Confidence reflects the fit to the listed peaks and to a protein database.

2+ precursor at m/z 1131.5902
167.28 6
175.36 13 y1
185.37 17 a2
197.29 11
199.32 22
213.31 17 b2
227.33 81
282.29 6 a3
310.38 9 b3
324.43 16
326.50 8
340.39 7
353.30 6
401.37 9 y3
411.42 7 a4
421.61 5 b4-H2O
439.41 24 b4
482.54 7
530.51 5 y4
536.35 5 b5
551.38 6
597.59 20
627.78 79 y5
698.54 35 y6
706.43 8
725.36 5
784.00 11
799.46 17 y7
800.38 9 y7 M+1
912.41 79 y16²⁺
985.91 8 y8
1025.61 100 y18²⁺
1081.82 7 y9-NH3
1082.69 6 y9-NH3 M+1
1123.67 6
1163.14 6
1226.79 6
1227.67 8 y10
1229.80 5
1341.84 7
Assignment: VLPEPPSAEDQ[+0.9840]LWTAPELLR
P(correct): 0.60
Other candidates: VLPEPPSAEDQLWTAPELLR isolated at M+1 (0.25); anything else (0.15)
The 1 Da shift has two readings: isotope or deamidation.

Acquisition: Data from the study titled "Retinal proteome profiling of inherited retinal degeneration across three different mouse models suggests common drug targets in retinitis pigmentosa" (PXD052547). The sample was taken from Mus musculus. Recorded for this sample: material: retina; genotype: RhoP23H/WT heterozygous; health: retinitis pigmentosa model (autosomal dominant). The proteins underwent trypsin digestion. Mass spectrometer: Orbitrap Fusion Lumos. Fragmentation method: HCD. Expect fragment mass errors of up to 0.5 m/z.